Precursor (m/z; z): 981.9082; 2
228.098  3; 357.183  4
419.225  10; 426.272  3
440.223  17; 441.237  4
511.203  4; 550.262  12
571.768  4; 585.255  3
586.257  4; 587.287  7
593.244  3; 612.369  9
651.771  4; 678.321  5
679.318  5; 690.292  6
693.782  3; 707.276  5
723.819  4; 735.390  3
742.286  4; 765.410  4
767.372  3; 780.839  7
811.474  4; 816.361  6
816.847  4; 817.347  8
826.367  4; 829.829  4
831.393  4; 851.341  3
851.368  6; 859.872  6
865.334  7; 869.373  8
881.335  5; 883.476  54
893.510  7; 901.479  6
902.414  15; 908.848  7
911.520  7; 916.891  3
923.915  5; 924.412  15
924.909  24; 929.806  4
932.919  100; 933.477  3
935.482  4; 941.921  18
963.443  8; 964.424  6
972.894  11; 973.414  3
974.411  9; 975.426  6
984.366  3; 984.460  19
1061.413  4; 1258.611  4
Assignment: RAET(ph)FGGFDSHQMNASK
Reliability: high, 99%
Other contenders: nothing close
Modifications: phosphorylation on T4
Elemental formula: C79H120N25O30PS
Error: -3.7 ppm
Backbone bonds with an ion: 9 of 16
Source protein: A-kinase anchor protein 13 (AKAP13, Q12802)
Location: 2464-2480
Peak assignments: b3 (357.183) | y4 (419.225) | b4-H3PO4 (440.223) | int HQMN (511.203) | y5 (550.262) | b5-H3PO4 (587.287) | y6 (678.321) | b12(2+) (707.276) | b13-H3PO4(2+) (723.819) | b6 (742.286) | b14-H3PO4(2+) (780.839) | b15-H3PO4(2+) (816.361) | b14(2+) (829.829) | b16-H3PO4(2+) (859.872) | b15(2+) (865.334) | y8 (902.414) | b16(2+) (908.848) | prec-H3PO4(2+) (932.919) | b9-H3PO4 (963.443) | prec-H2O(2+) (972.894) | prec-NH3(2+) (973.414) | b9 (1061.413)

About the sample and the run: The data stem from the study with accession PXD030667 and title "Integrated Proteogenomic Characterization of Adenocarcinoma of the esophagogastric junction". The biological source of the sample is Homo sapiens. The proteins underwent trypsin digestion. MS instrument: autoflex.